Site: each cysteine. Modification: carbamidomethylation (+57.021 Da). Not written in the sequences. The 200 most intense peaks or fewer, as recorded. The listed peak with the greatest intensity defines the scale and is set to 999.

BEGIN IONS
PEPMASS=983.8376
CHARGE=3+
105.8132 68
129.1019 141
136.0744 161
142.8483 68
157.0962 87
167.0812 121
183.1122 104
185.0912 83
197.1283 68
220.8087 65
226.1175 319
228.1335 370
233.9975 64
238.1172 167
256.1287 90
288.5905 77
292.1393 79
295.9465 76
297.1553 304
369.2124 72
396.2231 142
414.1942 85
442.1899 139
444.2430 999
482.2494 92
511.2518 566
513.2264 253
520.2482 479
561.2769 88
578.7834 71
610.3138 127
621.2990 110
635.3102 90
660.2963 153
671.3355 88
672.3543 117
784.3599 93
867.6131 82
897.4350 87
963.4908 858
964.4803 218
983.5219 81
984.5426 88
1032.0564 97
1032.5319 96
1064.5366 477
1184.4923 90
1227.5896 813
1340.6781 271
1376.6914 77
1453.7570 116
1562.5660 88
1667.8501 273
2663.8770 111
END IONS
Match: INPSAGEAFPQAVDVLLYTPGHLDPAEK
Certainty: probable
Other contenders: -
Mods: none
Chemical formula: C134H205N33O42
Calculated mass: 2948.4920 Da
Precursor error: -0.3 ppm
Backbone bonds with an ion: 10 of 27
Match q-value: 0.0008
From protein: DENN domain-containing protein 3 (DENND3, A2RUS2)
Order not shown by the fragments: I1-N2, P3-F9, P10-V13, D14-V15, P20-H22, L23-D24, P25-K28
Peak assignments: 444.2430 y4, 672.3543 y6, 963.4908 y9, 482.2494 y9++, 1064.5366 y10, 1227.5896 y11, 1340.6781 y12, 1453.7570 y13, 1667.8501 y15, 1032.0564 y19++, 228.1335 b2, 129.1019 y1-H2O, 157.0962 int. PS-CO, 167.0812 int. PS-H2O, 185.0912 int. PS, 226.1175 int. PQ, 238.1172 int. PSA-H2O, 256.1287 int. PSA, 292.1393 int. PGH, 297.1553 int. PQA, 396.2231 int. PQAV, 414.1942 int. QAVD, 442.1899 int. PSAGE, 511.2518 int. PQAVD, 513.2264 int. PSAGEA, 520.2482 int. PGHLD, 610.3138 int. PQAVDV, 136.0744 Y immonium

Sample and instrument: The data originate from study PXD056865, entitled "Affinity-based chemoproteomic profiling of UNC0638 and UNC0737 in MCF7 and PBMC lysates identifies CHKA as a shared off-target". Species sampled: Homo sapiens. Sample conditions: strain: peripheral blood mononuclear cells; material: whole cell lysate; extract: affinity pull-down on immobilised UNC0965 (biotinylated UNC0638). Cleaved with trypsin. Instrument for these spectra: Q Exactive. Fragment m/z values are singly charged equivalents where a charge could be assigned, and as recorded otherwise.